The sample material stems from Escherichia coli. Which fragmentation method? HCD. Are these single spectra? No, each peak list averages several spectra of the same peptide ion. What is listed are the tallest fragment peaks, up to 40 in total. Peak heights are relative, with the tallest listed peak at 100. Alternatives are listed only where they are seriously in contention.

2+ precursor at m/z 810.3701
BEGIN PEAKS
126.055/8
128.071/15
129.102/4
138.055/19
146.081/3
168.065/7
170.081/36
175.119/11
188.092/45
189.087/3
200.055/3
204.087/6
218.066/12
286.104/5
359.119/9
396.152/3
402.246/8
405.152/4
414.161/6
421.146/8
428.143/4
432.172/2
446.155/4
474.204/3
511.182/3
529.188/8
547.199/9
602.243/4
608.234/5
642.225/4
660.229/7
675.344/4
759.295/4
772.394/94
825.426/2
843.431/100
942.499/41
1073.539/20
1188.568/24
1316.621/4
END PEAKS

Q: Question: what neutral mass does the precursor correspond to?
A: 1618.726 Da = 2 × (m/z − 1.00728).

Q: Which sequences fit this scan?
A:
- TSDGADMVAPSGEGAVR [0.99]

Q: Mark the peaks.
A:
175.119 y1
189.087 b2
286.104 b3-H2O
359.119 int. DGAD
402.246 y4
414.161 b5-H2O
432.172 b5
529.188 b6-H2O
547.199 b6
660.229 b7-H2O
675.344 y7
759.295 b8-H2O
772.394 y8
825.426 y9-H2O
843.431 y9
942.499 y10
1073.539 y11
1188.568 y12
1316.621 y14

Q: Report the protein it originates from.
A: 3-oxoacyl-[acyl-carrier-protein] synthase 1 (fabB, P0A953), residues 263 to 279.

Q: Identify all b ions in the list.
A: b2, b5 and b6.

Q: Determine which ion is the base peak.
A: It is y9 at m/z 843.431: the last 9 residues (APSGEGAVR), charge 1+.